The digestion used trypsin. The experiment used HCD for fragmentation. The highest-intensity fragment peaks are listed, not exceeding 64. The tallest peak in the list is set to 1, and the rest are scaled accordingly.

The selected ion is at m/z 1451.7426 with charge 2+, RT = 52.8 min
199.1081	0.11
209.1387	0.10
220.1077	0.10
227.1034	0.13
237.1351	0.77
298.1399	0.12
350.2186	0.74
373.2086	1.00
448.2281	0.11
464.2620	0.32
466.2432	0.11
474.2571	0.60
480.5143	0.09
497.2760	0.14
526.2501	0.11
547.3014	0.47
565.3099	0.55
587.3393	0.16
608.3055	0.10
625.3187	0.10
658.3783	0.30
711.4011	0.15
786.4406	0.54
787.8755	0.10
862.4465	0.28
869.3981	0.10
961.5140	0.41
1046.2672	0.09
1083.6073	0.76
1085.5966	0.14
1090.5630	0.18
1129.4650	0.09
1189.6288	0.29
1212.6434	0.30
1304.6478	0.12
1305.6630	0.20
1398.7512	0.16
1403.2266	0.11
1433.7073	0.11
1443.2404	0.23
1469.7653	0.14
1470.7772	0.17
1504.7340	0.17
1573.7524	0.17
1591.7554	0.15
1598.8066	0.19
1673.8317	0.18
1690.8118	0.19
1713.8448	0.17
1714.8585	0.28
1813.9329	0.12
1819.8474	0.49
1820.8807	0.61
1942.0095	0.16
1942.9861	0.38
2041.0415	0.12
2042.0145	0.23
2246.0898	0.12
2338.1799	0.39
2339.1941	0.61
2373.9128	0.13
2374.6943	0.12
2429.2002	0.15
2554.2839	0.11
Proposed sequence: VHLNTPEAVEVDEASVEPTVGAAITPEK
Conf.: 0.99
Lower-ranked matches: none in contention
Formula: C126H204N32O46
Error: +3.4 ppm
Matched intensity: 82%
Cleavages seen: 19 of 27
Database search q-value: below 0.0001
Neutral mass: 2901.471 Da
Peak labels:
199.1081: TP internal
209.1387: a2
227.1034: PE internal
237.1351: b2
298.1399: PEA internal
350.2186: b3
373.2086: y3
464.2620: b4
466.2432: HLNT internal
474.2571: y4
497.2760: PTVGAA internal
526.2501: PEAVE internal
547.3014: b5-18
565.3099: b5
587.3393: y5
625.3187: PEAVEV internal
658.3783: y6
711.4011: y7-18
786.4406: y8
787.8755: b15-17(2+)
862.4465: b8
961.5140: b9
1083.6073: y11
1090.5630: b10
1189.6288: b11
1212.6434: y12
1304.6478: b12
1305.6630: b26-17(2+)
1398.7512: y14
1433.7073: b13
1443.2404: precursor-17(2+)
1469.7653: y15
1470.7772: y15 M+1
1504.7340: b14
1573.7524: b15-18
1591.7554: b15
1598.8066: y16
1673.8317: b16-17
1690.8118: b16
1713.8448: y17
1714.8585: y17 M+1
1819.8474: b17
2041.0415: y20
2338.1799: y23
2339.1941: y23 M+1
2429.2002: b24